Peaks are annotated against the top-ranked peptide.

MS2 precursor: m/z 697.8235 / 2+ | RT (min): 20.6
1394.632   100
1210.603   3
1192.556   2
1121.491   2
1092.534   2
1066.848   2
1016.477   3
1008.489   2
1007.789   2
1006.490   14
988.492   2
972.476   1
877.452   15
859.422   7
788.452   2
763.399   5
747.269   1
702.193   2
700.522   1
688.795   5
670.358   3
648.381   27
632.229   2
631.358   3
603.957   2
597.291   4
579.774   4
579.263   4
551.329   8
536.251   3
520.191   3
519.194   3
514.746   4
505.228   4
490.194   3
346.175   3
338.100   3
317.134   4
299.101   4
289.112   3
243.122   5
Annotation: 346.18 (int PTF), 551.33 (y4), 631.36 (y5-17), 632.23 (b5), 648.38 (y5), 763.40 (y6), 877.45 (y7), 988.49 (y8-18), 1006.49 (y8), 1192.56 (y9), 1394.63 (parent)
Proposed sequence: SDWENDPTFKR (prob. 99%)
Chemical formula: C61H87N17O21
Error: +4.4 ppm
Matched intensity: 66%
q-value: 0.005
Protein's organism: Chlamydomonas reinhardtii
Specificity: one end was not made by the enzyme
Order taken from the database: S1-D2, T8-R11

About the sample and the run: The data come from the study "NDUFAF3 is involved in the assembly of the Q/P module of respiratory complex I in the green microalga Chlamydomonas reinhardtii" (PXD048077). The sample originates from Chlamydomonas reinhardtii. Recorded for this sample: material: purified mitochondria; extract: immunoprecipitation eluate. Cleaved with trypsin. The peptides were measured on Q Exactive.